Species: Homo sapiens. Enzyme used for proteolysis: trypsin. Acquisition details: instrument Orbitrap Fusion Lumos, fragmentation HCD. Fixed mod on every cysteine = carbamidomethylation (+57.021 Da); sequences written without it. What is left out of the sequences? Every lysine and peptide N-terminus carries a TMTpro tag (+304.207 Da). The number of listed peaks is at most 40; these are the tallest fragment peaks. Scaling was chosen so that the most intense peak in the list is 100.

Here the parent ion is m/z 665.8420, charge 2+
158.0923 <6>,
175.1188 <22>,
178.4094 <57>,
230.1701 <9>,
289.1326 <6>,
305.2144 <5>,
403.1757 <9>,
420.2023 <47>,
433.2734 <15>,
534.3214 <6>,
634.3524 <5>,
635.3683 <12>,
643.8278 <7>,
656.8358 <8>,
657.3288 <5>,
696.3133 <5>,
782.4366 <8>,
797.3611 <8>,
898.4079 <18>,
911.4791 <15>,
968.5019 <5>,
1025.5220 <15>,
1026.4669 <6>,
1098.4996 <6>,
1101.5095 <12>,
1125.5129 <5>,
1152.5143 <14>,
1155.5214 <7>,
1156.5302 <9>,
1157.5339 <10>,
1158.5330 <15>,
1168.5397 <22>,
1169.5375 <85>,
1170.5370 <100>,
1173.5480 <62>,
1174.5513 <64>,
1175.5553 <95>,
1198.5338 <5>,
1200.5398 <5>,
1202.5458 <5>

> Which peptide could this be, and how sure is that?
QTTFEGGMR, 0.99

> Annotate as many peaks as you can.
175.1188 y1 +R
420.2023 y4 +GGM
696.3133 y6 +FE
797.3611 y7 +T
898.4079 y8 +T
433.2734 b1 +Q
534.3214 b2 +T
635.3683 b3 +T
782.4366 b4 +F
911.4791 b5 +E
968.5019 b6 +G
1025.5220 b7 +G
158.0923 y1-NH3
289.1326 y2-NH3
403.1757 y4-NH3
656.8358 parent-H2O^2
657.3288 parent-NH3^2
305.2144 whole tag